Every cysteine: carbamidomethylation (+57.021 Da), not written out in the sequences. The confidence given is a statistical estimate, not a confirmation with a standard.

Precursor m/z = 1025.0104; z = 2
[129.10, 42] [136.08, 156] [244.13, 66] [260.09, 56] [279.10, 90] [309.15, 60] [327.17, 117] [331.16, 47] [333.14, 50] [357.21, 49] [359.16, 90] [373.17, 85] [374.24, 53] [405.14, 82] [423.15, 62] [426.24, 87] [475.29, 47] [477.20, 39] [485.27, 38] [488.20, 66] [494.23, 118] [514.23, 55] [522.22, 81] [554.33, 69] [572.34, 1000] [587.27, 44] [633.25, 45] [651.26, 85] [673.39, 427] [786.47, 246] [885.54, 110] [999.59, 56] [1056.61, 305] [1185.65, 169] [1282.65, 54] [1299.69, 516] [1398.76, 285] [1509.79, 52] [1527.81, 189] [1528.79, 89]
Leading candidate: YN(deam)SGVEVNEGNVLTPTQVK (firm, 98%)
Elemental formula: C88H141N23O33 | Backbone bonds with an ion: 14 of 18 | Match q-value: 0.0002 | From protein: Protein D2-like isoform X1 (LOC113503210, A0A7E5WJL8) | Residues: 60-78 | Protein's organism: Trichoplusia ni | Observed mass: 2048.006 Da | Residues whose order the peaks leave open: Y1-N2, S3-G4, Q17-K19
Fragment annotation:
[129.10, 42][y1-H2O+] [136.08, 156][Y immonium] [244.13, 66][internal SGV] [260.09, 56][internal N(deam)SG] [279.10, 90][b2+] [309.15, 60][internal PTQ-H2O] [327.17, 117][internal PTQ] [331.16, 47][n/a] [333.14, 50][n/a] [357.21, 49][y3-NH3+] [359.16, 90][internal N(deam)SGV] [373.17, 85][internal SGVE] [374.24, 53][y3+] [405.14, 82][b4-H2O+] [423.15, 62][b4+] [426.24, 87][internal PTQV] [475.29, 47][y4+] [477.20, 39][n/a] [485.27, 38][n/a] [488.20, 66][n/a] [494.23, 118][a5+] [514.23, 55][n/a] [522.22, 81][b5+] [554.33, 69][y5-H2O+] [572.34, 1000][y5+] [587.27, 44][n/a] [633.25, 45][b6-H2O+] [651.26, 85][b6+] [673.39, 427][y6+] [786.47, 246][y7+] [885.54, 110][y8+] [999.59, 56][y9+] [1056.61, 305][y10+] [1185.65, 169][y11+] [1282.65, 54][n/a] [1299.69, 516][y12+] [1398.76, 285][y13+] [1509.79, 52][y14-H2O+] [1527.81, 189][y14+] [1528.79, 89][n/a]

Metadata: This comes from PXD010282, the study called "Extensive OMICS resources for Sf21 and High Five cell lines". Organisms in this study: Spodoptera frugiperda and Trichoplusia ni. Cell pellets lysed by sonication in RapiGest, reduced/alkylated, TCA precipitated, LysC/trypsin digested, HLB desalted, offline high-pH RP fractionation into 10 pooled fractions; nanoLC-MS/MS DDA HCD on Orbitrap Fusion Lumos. Sample conditions: strain: High Five; material: cells; extract: tryptic peptides, high pH reversed-phase prefractionated; method: MaxQuant Andromeda peak list, HCD FTMS. Protease for the digest: trypsin. Fragments with a clear isotope pattern were recalculated as singly charged ions.